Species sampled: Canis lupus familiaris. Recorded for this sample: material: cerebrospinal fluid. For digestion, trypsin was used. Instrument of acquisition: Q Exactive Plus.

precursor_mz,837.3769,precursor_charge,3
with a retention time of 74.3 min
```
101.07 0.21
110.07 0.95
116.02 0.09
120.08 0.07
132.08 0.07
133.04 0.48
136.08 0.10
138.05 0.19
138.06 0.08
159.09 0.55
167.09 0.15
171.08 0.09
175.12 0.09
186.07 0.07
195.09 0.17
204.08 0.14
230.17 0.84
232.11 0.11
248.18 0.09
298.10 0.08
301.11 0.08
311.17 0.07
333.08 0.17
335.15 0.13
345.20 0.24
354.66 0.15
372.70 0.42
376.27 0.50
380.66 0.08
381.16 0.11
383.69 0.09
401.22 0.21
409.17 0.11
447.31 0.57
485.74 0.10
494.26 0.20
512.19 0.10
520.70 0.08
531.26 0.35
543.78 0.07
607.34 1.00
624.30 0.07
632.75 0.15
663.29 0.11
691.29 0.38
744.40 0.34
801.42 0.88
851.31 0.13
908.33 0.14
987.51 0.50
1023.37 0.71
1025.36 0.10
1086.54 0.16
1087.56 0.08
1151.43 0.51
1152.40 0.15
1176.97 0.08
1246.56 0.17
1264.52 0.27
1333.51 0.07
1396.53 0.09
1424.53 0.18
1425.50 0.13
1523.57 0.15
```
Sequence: (+229.16)-DGEC(+57.02)C(+57.02)GDQLC(+57.02)VWGHC(+57.02)AK(+229.16)
Confidence in the match: very high
Mods: a TMT 6/10/11-plex tag on the N-terminus, carbamidomethylation on C4, carbamidomethylation on C5, carbamidomethylation on C10, carbamidomethylation on C15 and a TMT 6/10/11-plex tag on K17
Molecular formula: C97[13C]8H162N28[15N]2O33S4
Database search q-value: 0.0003
What each peak is: 607.34 -> y3, 110.07 -> Imm-H, 801.42 -> y5, 230.17 -> whole tag, 1023.37 -> b7, 447.31 -> y2, 159.09 -> Imm-W, 1151.43 -> b8, 376.27 -> y1, 987.51 -> y6, 133.04 -> Imm-C(cam), 372.70 -> y4^2, 691.29 -> b4, 531.26 -> b3, 744.40 -> y4, 1264.52 -> b9, 345.20 -> b1, 101.07 -> Imm-Q, 401.22 -> y5^2, 494.26 -> y6^2, 1424.53 -> b10, 195.09 -> internal-GH, 333.08 -> internal-C(+57.02)GD, 167.09 -> internal-GH-28, 485.74 -> y6-17^2, 301.11 -> internal-GDQ, 298.10 -> internal-HC(+57.02), 543.78 -> y7^2